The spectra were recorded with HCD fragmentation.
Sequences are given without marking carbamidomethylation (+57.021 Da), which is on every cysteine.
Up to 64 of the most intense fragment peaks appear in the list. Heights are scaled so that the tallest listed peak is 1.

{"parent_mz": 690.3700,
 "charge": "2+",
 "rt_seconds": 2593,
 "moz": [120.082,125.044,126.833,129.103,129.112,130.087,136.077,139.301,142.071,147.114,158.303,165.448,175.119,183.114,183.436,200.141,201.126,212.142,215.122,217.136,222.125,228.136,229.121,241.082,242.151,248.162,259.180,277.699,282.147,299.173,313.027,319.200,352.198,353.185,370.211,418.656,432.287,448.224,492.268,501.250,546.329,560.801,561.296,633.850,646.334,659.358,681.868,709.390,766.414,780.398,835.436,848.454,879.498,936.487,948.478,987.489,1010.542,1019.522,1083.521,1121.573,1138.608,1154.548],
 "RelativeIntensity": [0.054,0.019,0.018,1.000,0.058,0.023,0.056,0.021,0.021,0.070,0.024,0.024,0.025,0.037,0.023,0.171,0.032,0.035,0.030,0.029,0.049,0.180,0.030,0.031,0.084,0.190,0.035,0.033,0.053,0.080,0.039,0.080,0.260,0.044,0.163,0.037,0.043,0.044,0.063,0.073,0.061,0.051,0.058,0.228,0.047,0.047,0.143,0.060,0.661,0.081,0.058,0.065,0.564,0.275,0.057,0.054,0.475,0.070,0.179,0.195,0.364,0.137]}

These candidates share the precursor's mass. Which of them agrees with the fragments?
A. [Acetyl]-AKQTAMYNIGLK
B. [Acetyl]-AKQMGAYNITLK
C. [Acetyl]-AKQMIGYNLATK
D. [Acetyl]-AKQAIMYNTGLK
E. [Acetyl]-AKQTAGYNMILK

C, i.e. [Acetyl]-AKQMIGYNLATK.

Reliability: highly likely
What each peak is: 147.114: y1; 248.162: y2; 319.200: y3; 432.287: y4; 546.329: y5; 709.390: y6; 766.414: y7; 879.498: y8; 1010.542: y9; 1138.608: y10; 633.850: y11^2+; 242.151: b2; 370.211: b3; 501.250: b4; 129.103: y1-H2O; 130.087: y1-NH3; 1121.573: y10-NH3; 560.801: y10-H2O^2+; 561.296: y10-NH3^2+; 352.198: b3-H2O; 353.185: b3-NH3; 681.868: parent-NH3^2+; 200.141: int(NL-CO); 228.136: int(NL); 299.173: int(NLA); 448.224: int(IGYN); 136.077: immonium Y